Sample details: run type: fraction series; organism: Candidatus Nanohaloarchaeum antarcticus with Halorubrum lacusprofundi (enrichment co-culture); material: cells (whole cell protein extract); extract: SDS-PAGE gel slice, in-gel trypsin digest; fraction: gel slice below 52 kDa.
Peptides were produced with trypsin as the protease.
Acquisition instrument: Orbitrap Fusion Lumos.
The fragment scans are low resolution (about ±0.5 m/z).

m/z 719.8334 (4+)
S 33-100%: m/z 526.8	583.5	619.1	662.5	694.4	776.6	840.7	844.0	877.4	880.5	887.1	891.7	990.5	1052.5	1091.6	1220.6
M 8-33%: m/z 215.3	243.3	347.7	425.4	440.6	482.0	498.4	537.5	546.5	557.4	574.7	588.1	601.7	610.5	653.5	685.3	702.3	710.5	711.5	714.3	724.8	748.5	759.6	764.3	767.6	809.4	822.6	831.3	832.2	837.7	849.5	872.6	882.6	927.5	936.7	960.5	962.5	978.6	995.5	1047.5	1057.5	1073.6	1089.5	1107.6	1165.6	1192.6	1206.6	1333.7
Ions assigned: 1220.6 = b10; 662.5 = y6 or y13-H2O^2+; 990.5 = b8; 877.4 = b7; 1091.6 = b9; 714.3 = b6; 962.5 = a8; 546.5 = b9^2+; 215.3 = a2; 1192.6 = a10; 1333.7 = b11; 724.8 = b12^2+; 243.3 = b2; 759.6 = b13-H2O^2+
Sequence: IEAERDYLTELDSAIGDADHGGNM(cam)AR
Match confidence: 0.15
Competing matches: IEAERDYLTELDSAIGDADH(cam)GGNMAR (0.05); IEAERDYLTELD(cam)SAIGDADHGGNMAR (0.05); something else (0.75)
Localization is not certain.
Measured neutral mass: 2875.304 Da